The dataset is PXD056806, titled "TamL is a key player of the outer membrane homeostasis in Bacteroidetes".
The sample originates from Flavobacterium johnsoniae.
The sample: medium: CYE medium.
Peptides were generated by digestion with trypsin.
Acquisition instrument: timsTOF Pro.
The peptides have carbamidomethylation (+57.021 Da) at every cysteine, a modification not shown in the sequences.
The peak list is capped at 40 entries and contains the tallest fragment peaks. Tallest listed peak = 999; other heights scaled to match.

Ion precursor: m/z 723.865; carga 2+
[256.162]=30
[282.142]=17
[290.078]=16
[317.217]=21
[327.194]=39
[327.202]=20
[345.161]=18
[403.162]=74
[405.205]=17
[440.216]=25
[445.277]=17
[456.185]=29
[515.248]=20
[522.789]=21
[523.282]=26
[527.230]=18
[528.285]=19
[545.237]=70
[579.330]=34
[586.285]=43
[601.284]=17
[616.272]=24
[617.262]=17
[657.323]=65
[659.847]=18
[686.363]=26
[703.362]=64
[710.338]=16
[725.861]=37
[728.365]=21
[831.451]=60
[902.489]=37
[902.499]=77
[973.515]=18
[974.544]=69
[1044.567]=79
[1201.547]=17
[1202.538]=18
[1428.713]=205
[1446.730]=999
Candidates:
1) ECLAAAKEEGAAVK [99%]
Formula: C60H103N17O22S; Theoretical neutral mass: 1445.7184 Da; Protein's organism: Flavobacterium johnsoniae; Order not shown by the fragments: E1-C2, G10-A11, V13-K14
Assignments: 1446.730: precursor | 1044.567: y11 | 902.499: y9 | 403.162: b3 | 545.237: b5 | 703.362: y7 | 831.451: y8 | 579.330: y12 2+ | 456.185: b4-H2O | 616.272: b6 | 522.789: y11 2+ | 317.217: y3 | 327.202: int(LAAA) | 973.515: y10 | 527.230: b5-H2O | 1201.547: b12 | 445.277: y5 | 601.284: b12 2+ | 290.078: b2